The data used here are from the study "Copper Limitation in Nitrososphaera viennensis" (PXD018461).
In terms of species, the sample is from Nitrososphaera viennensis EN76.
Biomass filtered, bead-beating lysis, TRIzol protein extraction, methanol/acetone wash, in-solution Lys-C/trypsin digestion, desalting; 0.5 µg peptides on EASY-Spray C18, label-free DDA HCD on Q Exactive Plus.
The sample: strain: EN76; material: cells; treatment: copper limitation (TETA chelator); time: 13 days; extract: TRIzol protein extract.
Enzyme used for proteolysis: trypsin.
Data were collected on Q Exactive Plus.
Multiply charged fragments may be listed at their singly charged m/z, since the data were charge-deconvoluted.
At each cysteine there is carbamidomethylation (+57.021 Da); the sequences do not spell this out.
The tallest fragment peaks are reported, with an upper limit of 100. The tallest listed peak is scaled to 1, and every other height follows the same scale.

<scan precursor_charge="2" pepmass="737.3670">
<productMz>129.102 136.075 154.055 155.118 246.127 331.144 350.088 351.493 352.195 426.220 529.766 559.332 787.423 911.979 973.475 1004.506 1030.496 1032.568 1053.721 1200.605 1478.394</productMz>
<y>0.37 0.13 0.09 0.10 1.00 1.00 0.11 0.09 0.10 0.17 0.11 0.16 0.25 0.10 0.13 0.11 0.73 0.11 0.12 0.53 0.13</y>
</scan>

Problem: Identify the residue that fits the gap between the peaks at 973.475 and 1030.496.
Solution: A residue mass of 57.021, that of glycine (G), matches the observed gap of 57.021.

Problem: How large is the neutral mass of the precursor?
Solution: 1472.719 Da, where the mass equals 2 times (m/z − 1.00728).

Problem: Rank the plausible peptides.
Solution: CLGLGADYVVNHR [99%]

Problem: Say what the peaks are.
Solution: 246.127 is a2; 331.144 is b3; 1030.496 is y9; 1200.605 is y11; 787.423 is y6; 426.220 is y3; 136.075 is imm Y; 973.475 is y8

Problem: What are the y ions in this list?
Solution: y3, y6, y8, y9 and y11.

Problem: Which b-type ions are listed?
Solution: b3.

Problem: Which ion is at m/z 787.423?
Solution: The peak at m/z 787.423 belongs to y6, i.e. the last 6 residues (YVVNHR), charge 1+.